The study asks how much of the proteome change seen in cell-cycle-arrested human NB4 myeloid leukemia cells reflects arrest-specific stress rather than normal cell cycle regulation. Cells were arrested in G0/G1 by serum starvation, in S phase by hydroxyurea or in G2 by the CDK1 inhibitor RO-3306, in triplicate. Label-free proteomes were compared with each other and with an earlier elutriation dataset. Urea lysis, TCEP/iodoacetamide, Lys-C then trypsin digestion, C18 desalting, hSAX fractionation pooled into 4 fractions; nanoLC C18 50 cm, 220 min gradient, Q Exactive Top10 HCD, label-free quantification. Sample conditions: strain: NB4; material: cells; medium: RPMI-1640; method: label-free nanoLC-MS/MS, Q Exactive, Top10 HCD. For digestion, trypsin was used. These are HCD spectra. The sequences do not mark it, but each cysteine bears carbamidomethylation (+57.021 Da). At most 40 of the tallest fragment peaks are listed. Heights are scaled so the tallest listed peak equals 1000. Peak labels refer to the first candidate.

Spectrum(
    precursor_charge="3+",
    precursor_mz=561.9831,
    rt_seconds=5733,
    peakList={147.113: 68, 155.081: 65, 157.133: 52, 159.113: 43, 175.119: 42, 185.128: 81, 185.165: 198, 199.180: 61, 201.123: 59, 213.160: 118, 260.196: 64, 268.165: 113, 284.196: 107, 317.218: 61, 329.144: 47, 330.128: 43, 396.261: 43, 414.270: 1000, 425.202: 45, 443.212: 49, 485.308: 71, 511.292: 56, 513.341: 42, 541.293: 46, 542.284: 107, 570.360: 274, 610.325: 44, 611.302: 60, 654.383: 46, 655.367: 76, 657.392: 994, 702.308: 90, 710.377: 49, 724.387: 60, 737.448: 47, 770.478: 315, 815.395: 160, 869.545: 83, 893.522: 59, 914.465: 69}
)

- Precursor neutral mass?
  1682.927 Da, from (m/z − 1.00728) × 3.

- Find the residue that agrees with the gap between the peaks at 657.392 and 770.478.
  Measured gap 113.086 versus residue mass 113.084: a match to leucine or isoleucine (L/I).

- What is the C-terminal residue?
  The residue is lysine (K).

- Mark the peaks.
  {"147.113": "y1", "155.081": "int. PG", "157.133": "int. AL-CO", "159.113": "y3^2", "185.128": "int. AL", "185.165": "a2", "201.123": "int. IS", "213.160": "b2", "260.196": "y2", "268.165": "int. PGL", "317.218": "y3", "330.128": "int. Q(+0.98)EA", "396.261": "y4-H2O", "414.270": "y4", "443.212": "int. LQ(+0.98)EA", "513.341": "y5", "542.284": "b5", "570.360": "y6", "655.367": "b6", "657.392": "y7", "770.478": "y8", "815.395": "b7", "869.545": "y9", "914.465": "b8"}

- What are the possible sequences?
  VLQ(+0.98)EALCVISGVPGLK
Posterior probability: 99%

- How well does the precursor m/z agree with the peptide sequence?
  The calculated value is m/z 561.9832, and the resulting error is -0.1 ppm.

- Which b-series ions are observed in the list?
  b2, b5, b6, b7 and b8.